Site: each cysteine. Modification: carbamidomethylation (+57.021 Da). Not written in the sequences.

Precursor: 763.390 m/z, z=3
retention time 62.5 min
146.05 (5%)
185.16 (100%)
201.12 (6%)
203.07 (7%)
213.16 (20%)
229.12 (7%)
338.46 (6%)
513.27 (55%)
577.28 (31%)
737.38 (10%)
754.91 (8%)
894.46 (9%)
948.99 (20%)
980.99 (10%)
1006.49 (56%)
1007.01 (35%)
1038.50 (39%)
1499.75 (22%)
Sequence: VIDSSDVVVQVLDARDPM[Oxidation]GTR [highly likely]
Formula: C95H162N28O35S
Monoisotopic mass: 2287.1478 Da
Bonds covered: 5 of 20
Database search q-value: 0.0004
Protein's organism: Homo sapiens
Neutral mass: 2287.148 Da
Order taken from the database: V1-I2, S4-V8, V9-D16, P17-G19, T20-R21
Identified fragments:
185.16 a2+
513.27 y5-CH4SO+
1038.50 y19++
1007.01 b19++
577.28 y5+
213.16 b2+
948.99 y18-CH4SO++
980.99 y18++
737.38 y13++
203.07 internal DS
229.12 internal ID
201.12 internal ID-CO

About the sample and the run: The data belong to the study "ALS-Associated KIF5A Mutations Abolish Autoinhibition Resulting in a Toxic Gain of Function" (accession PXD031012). The sample analysed here came from Homo sapiens. Recorded for this sample: strain: SK-N-AS; material: cell lysate; treatment: anti-V5 immunoprecipitation; time: 24 h after transfection; extract: V5 immunoprecipitate eluate; method: nanoLC C18, positive mode, DDA, Q Exactive. Proteins were subjected to digestion with trypsin.